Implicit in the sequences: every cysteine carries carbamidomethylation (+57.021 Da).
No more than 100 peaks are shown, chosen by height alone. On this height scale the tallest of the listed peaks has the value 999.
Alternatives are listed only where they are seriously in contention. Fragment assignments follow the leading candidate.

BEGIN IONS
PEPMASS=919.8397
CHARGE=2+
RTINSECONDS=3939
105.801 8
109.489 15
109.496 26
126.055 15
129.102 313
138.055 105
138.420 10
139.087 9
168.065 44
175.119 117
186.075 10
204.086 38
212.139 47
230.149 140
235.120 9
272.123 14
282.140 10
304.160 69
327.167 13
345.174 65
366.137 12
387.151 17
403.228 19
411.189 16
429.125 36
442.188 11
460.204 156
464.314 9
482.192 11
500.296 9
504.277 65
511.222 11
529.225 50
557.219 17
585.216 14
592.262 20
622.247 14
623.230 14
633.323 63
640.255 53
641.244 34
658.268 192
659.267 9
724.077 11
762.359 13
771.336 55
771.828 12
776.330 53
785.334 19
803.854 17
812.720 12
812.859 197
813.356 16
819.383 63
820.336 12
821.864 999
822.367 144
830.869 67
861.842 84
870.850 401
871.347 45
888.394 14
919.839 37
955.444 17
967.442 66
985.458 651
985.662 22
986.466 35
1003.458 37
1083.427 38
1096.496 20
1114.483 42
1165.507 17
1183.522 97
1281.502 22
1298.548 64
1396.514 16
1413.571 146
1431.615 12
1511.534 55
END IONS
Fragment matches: {"175.119": "y1", "212.139": "b2-H2O", "230.149": "b2", "304.160": "y2", "327.167": "b3-H2O", "345.174": "b3", "403.228": "y3", "442.188": "b4-H2O", "460.204": "b4", "504.277": "y4", "529.225": "b5-H3PO4", "633.323": "y5", "641.244": "y11-H3PO4++", "658.268": "b6-H3PO4", "659.267": "b6-H3PO4 13C", "762.359": "y6", "819.383": "y7", "820.336": "y14-H3PO4++", "870.850": "parent-H3PO4++", "871.347": "parent-H3PO4++ 13C", "888.394": "y8-H3PO4", "919.839": "parent++", "985.458": "y9-H3PO4", "986.466": "y9-H3PO4 13C", "1083.427": "y9", "1281.502": "y11-H3PO4", "1396.514": "y12-H3PO4", "1511.534": "y13-H3PO4"}
Suggested sequence: TKDDS(ph)EPS(ph)GEETVER [0.99]
Mods: phosphorylation on S5 and phosphorylation on S8
Chemical formula: C66H109N19O38P2
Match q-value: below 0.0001
Organism: Homo sapiens
Neutral mass: 1837.665 Da
Order taken from the database: T1-K2, S5-E6, P7-S8

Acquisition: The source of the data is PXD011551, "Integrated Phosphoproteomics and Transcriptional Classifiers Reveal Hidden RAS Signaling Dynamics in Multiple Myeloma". Species: Homo sapiens. Conditions of this sample: health: multiple myeloma; strain: AMO-1; extract: phosphopeptide enrichment (Fe3+-IMAC). Protease used: trypsin. Data were collected with HCD fragmentation on Q Exactive Plus.